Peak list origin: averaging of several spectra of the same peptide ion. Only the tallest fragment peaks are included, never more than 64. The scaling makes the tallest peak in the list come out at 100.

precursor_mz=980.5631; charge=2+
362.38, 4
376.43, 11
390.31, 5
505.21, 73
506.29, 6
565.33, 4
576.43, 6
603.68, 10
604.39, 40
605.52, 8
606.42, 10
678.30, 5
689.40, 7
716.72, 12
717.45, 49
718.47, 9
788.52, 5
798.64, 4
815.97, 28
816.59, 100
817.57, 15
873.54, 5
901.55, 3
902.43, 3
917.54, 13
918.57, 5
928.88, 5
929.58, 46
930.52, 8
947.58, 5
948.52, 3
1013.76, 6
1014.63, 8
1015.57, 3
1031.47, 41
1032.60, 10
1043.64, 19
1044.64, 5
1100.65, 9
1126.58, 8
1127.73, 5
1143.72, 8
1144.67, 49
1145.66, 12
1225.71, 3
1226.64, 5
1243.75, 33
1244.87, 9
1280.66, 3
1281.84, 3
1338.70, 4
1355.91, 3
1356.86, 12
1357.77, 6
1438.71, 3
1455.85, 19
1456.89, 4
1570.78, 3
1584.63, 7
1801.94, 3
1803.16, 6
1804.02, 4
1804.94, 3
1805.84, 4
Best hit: (tmt)-C(cam)DVIVINTPLTEK(tmt)
Estimated confidence: near certain
Chemical formula: C81[13C]8H152N18[15N]2O26S
Matched intensity: 79%
Bond coverage: 9 of 12
Annotation:
376.43 y1
606.42 y3
816.59 y5
917.54 y6
1031.47 y7
1243.75 y9
1356.86 y10
390.31 b1
505.21 b2
604.39 b3
717.45 b4
929.58 b6
1043.64 b7
1013.76 y7-H2O
1014.63 y7-NH3
1225.71 y9-H2O
362.38 a1
576.43 a3
689.40 a4
788.52 a5
901.55 a6
1144.67 y8 or b8
1455.85 b11 or y11
506.29 b2+i
605.52 b3+i
718.47 b4+i
817.57 y5+i
918.57 y6+i
930.52 b6+i
1015.57 y7-NH3+i
1032.60 y7+i
1044.64 b7+i
1244.87 y9+i
1357.77 y10+i

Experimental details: Sampled organism(s): Zea mays. Which fragmentation method? CID. MS2 resolution: low (0.5 m/z tolerance).